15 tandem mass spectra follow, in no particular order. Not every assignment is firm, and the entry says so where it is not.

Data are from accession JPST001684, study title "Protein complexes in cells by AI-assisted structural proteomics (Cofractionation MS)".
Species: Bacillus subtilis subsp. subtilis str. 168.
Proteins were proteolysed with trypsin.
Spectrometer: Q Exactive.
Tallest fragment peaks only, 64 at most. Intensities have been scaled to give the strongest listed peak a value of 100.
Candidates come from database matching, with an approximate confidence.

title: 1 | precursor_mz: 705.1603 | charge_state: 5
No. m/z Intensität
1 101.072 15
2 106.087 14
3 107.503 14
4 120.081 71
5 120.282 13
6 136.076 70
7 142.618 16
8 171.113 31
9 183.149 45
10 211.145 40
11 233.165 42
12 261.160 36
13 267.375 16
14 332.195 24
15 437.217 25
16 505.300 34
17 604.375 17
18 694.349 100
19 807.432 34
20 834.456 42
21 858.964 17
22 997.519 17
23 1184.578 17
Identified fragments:
Q immonium 101.072
Y immonium 136.076
internal GL 171.113
internal LP-28 183.149
internal LP 211.145
b4 437.217
y5 505.300
y6 604.375
b7 694.349
b8 807.432
y8 834.456
y9 997.519
Proposed peptides:
1) HLADISGLPLVGADHLVDATQNTDAYTEVSASLK (confidence 0.60)

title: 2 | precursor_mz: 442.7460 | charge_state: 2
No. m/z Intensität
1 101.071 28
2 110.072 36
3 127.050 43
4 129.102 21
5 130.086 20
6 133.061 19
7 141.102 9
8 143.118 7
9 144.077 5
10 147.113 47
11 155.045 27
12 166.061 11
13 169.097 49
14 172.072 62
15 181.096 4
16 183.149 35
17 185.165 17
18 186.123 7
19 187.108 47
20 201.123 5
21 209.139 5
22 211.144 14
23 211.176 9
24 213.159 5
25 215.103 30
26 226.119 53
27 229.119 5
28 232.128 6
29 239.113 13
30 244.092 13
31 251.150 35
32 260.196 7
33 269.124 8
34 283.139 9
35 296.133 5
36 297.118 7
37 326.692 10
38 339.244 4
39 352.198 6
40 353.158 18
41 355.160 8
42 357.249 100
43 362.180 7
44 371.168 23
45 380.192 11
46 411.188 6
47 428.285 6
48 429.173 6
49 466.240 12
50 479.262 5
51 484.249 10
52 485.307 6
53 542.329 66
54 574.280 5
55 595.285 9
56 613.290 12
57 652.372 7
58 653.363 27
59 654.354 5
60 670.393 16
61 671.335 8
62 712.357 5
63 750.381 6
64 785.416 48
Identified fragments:
Q immonium 101.071
y1-18 129.102
y1-17 130.086
y1 147.113
a2 187.108
b2 215.103
internal GAP 226.119
y2 260.196
internal GGAP 283.139
y3 357.249
y4 428.285
y5 485.307
y6 542.329
y7-17 653.363
y7 670.393
y8 785.416
Proposed peptides:
1) VDQGGAPIK (confidence 0.99)

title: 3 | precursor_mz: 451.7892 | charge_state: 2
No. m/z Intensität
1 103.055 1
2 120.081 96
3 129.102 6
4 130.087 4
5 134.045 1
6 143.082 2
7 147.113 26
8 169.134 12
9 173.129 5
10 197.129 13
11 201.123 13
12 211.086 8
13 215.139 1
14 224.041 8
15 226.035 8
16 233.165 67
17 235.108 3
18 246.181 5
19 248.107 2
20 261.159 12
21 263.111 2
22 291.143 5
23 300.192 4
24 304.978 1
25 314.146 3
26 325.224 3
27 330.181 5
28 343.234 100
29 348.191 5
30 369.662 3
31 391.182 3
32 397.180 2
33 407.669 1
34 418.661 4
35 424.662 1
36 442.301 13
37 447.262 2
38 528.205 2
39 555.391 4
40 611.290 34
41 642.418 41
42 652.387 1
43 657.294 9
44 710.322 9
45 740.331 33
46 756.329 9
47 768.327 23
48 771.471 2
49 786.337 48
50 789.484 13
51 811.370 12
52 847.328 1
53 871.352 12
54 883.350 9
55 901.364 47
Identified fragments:
F immonium 120.081
y1-18 129.102
y1-17 130.087
y1 147.113
internal VP-28 169.134
internal SI-28 173.129
internal VP 197.129
internal SI 201.123
a2 233.165
internal FS 235.108
y2 246.181
b2 261.159
internal SIV 300.192
y3-18 325.224
b3-18 330.181
y3 343.234
b3 348.191
y4 442.301
internal FSIV 447.262
y5 555.391
y6 642.418
y7-18 771.471
y7 789.484
Proposed peptides:
1) LFSIVPVK (confidence 0.99)

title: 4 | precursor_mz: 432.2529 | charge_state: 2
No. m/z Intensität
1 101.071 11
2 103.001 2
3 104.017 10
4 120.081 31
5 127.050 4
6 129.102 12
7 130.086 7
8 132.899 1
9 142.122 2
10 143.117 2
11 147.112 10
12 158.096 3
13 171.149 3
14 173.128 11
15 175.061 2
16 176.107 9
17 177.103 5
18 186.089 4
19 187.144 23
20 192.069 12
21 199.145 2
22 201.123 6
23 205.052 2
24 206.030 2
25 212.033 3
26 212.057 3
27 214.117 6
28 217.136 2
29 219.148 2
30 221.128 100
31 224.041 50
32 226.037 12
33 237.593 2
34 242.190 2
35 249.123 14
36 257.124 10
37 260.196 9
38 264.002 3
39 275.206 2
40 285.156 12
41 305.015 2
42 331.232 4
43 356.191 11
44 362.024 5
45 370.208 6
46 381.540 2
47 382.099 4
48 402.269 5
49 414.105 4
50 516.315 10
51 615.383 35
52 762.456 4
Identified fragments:
F immonium 120.081
y1-18 129.102
y1-17 130.086
y1 147.112
internal NA 186.089
internal VN 214.117
a2 221.128
b2 249.123
internal NAA 257.124
y2 260.196
internal VNA 285.156
y3 331.232
internal VNAA 356.191
internal NAAL 370.208
y4 402.269
y5 516.315
y6 615.383
y7 762.456
Proposed peptides:
1) TFVNAALK (confidence 0.99)

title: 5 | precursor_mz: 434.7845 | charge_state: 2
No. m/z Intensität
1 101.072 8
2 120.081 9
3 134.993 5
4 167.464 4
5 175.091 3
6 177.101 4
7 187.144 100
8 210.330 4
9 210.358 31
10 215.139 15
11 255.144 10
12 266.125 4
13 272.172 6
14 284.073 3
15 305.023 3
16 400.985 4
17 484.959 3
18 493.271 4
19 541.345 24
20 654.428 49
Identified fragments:
a2 187.144
b2 215.139
y2-17 255.144
y2 272.172
y5 541.345
y6 654.428
Proposed peptides:
1) TILGLVPR (confidence 0.90)

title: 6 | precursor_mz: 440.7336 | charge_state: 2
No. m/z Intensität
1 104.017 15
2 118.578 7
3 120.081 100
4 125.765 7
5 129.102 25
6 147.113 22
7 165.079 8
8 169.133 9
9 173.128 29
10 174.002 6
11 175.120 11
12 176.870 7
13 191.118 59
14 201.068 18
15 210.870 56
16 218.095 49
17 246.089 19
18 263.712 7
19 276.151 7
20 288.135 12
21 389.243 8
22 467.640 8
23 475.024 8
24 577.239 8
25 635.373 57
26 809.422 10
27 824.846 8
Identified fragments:
F immonium 120.081
y1-18 129.102
y1 147.113
a2 218.095
b2 246.089
y2 276.151
y3 389.243
y5 635.373
y6 809.422
Proposed peptides:
1) AC[+71.0371]FVLEK (confidence 0.90)

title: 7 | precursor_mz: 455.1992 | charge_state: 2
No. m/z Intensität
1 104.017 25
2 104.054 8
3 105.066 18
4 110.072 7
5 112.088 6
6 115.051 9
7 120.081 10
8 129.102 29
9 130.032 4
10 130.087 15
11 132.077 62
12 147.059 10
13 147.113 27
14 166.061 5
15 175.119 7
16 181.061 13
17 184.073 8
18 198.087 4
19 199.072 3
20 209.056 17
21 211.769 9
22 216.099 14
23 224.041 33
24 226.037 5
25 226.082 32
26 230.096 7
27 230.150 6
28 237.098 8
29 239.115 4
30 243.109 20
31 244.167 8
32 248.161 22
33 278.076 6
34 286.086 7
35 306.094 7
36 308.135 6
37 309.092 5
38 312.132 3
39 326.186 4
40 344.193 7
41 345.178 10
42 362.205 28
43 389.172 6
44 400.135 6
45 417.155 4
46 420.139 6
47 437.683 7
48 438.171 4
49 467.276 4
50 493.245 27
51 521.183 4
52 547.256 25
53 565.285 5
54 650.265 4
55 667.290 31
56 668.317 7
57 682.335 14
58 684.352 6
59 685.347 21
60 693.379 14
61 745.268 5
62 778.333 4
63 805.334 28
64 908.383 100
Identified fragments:
M immonium 104.054
y1-18 129.102
y1-17 130.087
y1 147.113
b2-17 226.082
y2-18 230.150
b2 243.109
y2 248.161
y3-18 344.193
y3-17 345.178
y3 362.205
y6-18(2+) 389.172
b3 417.155
internal C[+71.0371]MN 420.139
y4 493.245
internal C[+71.0371]MNT 521.183
y5-17 650.265
y5 667.290
Proposed peptides:
1) NQC[+71.0371]MNTK (confidence 0.90)

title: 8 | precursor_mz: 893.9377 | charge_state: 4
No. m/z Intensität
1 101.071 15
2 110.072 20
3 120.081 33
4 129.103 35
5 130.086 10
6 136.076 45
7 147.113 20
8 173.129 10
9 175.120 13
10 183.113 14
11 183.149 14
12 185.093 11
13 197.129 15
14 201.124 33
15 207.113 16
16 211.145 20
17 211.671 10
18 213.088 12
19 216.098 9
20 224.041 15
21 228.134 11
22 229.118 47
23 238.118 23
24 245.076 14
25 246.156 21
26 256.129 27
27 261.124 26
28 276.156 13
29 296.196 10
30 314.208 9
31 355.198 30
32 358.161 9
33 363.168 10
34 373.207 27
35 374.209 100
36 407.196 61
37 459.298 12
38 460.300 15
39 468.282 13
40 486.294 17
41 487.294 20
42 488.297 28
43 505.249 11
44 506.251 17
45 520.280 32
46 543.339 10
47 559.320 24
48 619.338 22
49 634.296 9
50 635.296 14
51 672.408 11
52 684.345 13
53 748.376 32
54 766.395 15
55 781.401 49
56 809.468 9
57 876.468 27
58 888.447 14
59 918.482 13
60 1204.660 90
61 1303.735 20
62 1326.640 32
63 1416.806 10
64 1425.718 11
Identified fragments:
Q immonium 101.071
H immonium 110.072
F immonium 120.081
y1 175.120
a2 201.124
b2 229.118
y2 246.156
b3 358.161
y5 559.320
y6 672.408
y7 809.468
y11 1326.640
y12 1425.718
Proposed peptides:
1) IDEETTANIGRFEGGTQTNIVC[+71.0371]DEVHILAEAR (confidence 0.90)

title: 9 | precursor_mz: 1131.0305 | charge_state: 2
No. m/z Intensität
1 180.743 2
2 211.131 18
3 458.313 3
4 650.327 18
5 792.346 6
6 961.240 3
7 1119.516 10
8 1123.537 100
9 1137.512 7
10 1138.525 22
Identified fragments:
y10 1123.537
b10 1138.525
Proposed peptides:
1) GTPYIYQGEEIGM(ox)TNAPFTR (confidence 0.60)

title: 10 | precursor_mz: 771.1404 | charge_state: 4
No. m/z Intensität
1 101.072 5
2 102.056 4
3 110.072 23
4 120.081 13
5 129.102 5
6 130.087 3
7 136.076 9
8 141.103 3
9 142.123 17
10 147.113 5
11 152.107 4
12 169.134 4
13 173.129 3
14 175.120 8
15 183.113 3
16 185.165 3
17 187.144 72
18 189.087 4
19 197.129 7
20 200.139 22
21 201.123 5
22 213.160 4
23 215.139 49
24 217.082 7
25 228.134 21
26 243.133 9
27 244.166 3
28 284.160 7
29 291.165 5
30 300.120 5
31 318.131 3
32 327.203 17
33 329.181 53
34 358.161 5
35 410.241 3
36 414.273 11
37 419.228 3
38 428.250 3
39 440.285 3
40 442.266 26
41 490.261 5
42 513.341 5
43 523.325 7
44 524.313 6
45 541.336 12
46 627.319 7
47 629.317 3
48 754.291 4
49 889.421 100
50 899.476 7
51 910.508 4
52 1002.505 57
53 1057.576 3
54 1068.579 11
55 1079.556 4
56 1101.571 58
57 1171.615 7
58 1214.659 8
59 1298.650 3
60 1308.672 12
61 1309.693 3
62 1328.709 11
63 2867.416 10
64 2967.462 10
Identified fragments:
Q immonium 101.072
E immonium 102.056
H immonium 110.072
F immonium 120.081
y1-18 129.102
y1-17 130.087
y1 147.113
a2 187.144
b2-18 197.129
b2 215.139
b3-18 284.160
y3 291.165
internal TSE-18 300.120
internal TSE 318.131
internal LED 358.161
y4 419.228
y5 490.261
y6 627.319
y9 910.508
y10 1057.576
y11 1171.615
y12 1308.672
y25 2867.416
Proposed peptides:
1) ITSELEDHFFEAQLLHNFGLLHAQSGK (confidence 0.90)

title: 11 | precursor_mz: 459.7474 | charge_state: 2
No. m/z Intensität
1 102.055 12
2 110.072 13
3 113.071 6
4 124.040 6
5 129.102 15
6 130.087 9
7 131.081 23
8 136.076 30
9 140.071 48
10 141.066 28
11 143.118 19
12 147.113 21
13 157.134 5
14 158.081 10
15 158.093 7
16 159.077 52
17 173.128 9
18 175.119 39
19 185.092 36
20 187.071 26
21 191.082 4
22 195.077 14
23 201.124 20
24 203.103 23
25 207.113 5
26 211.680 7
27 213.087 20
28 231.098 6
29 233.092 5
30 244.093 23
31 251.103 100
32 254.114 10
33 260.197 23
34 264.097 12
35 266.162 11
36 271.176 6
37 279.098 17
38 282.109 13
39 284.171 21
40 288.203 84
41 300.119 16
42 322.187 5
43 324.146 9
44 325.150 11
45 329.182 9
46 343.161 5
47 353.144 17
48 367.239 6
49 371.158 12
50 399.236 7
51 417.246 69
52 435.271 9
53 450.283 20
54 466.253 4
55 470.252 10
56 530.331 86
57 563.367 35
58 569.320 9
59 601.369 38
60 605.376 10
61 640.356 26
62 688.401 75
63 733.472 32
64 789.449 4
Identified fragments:
a1 102.055
y1-17 158.093
y1 175.119
a2 203.103
b2-18 213.087
b2 231.098
y2-17 271.176
y2 288.203
b3-18 300.119
b4-18 371.158
y3-18 399.236
y3 417.246
y4 530.331
y5 601.369
y6 688.401
y7 789.449
Proposed peptides:
1) ETSALEIR (confidence 0.99)

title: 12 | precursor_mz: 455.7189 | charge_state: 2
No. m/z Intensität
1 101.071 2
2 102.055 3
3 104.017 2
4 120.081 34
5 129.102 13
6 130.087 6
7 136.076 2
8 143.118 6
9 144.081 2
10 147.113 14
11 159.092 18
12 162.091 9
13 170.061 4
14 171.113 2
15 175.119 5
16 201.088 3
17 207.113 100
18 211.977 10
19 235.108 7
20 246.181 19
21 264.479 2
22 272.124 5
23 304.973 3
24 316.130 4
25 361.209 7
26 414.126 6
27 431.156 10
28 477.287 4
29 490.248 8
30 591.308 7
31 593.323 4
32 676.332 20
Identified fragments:
E immonium 102.055
F immonium 120.081
y1-18 129.102
y1-17 130.087
y1 147.113
W immonium 159.092
a2 207.113
b2 235.108
y2 246.181
internal WE 316.130
y3 361.209
internal WED 431.156
y4 490.248
y5 676.332
Proposed peptides:
1) SFWEDVK (confidence 0.99)

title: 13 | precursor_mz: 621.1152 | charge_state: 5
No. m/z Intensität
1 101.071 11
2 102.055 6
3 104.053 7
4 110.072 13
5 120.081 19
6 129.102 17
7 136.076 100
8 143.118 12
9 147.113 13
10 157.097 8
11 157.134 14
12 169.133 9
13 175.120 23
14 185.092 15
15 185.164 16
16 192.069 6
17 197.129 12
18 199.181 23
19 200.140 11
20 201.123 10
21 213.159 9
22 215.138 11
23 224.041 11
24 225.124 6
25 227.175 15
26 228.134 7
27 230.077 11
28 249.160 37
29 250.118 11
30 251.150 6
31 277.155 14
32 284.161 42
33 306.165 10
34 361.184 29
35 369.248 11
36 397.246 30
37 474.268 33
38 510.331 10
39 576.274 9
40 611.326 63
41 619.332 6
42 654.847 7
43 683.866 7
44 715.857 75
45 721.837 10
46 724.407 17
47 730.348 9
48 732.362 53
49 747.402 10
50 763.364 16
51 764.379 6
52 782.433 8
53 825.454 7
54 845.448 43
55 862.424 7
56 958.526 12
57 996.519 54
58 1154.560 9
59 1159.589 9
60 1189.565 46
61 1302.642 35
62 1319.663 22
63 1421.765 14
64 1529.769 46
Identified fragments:
Q immonium 101.071
E immonium 102.055
H immonium 110.072
F immonium 120.081
Y immonium 136.076
y1 175.120
internal VL-28 185.164
internal TI-18 197.129
internal QV-28 200.140
internal VL 213.159
internal TI 215.138
internal QV 228.134
internal DN 230.077
a2 249.160
internal IH 251.150
b2 277.155
y5(2+) 306.165
y3 361.184
y4 474.268
y5 611.326
b11(2+) 715.857
y13-17(2+) 721.837
y6 724.407
y13(2+) 730.348
y7 825.454
y9 996.519
y10 1159.589
b9 1189.565
b10 1302.642
b12 1529.769
Proposed peptides:
1) YIEDFRHVEIQVLADNYGNTIHLGER (confidence 0.99)

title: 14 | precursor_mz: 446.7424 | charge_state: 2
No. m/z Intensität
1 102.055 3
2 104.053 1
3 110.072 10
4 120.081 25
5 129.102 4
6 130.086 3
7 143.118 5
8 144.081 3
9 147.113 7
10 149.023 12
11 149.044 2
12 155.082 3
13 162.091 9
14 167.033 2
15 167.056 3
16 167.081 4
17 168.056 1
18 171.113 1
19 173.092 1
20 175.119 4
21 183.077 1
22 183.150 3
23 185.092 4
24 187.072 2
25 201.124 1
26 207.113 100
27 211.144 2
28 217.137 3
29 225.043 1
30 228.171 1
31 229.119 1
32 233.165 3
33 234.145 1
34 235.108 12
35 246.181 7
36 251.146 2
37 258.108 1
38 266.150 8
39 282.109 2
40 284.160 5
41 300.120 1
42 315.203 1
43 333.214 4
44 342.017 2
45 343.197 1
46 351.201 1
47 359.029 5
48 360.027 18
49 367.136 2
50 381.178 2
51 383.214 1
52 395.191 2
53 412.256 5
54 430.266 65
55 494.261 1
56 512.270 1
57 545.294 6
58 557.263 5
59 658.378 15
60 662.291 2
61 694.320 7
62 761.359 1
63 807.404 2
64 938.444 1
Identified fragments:
F immonium 120.081
y1-18 129.102
y1-17 130.086
y1 147.113
internal PS-18 167.081
internal PS 185.092
internal LD-28 201.124
a2 207.113
y2-18 228.171
internal LD 229.119
b2 235.108
y2 246.181
internal PSV-18 266.150
internal DPS-18 282.109
internal PSV 284.160
internal DPS 300.120
y3-18 315.203
y3 333.214
y4-18 412.256
y4 430.266
y5 545.294
y6 658.378
Proposed peptides:
1) SFLDPSVK (confidence 0.99)

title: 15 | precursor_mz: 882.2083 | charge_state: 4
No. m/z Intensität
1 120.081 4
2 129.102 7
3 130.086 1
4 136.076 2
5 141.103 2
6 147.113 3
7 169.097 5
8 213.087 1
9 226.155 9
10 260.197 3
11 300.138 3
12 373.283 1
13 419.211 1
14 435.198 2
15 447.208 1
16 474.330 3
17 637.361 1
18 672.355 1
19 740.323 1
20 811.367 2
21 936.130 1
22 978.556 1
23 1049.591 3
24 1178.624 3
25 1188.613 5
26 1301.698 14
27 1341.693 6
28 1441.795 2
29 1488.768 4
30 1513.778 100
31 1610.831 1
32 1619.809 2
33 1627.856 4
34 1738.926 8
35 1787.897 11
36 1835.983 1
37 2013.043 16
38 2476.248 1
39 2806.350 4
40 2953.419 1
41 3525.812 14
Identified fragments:
F immonium 120.081
y1-18 129.102
y1-17 130.086
Y immonium 136.076
internal PA-28 141.103
y1 147.113
internal PA 169.097
internal PD 213.087
internal PK 226.155
y2 260.197
internal PAM 300.138
y3 373.283
b3 435.198
internal PAMF 447.208
y4 474.330
internal PKPAMF 672.355
b24(3+) 936.130
y8 978.556
y9 1049.591
y10 1178.624
b10 1188.613
b11 1301.698
y11 1341.693
y12 1488.768
b13 1513.778
b14 1610.831
y13 1619.809
b15 1738.926
y15 1787.897
b16 1835.983
y17 2013.043
b24 2806.350
b25 2953.419
prec 3525.812
Proposed peptides:
1) YRDGRLENIAIPDPKPAMFYEAEEFVTLIK (confidence 0.99)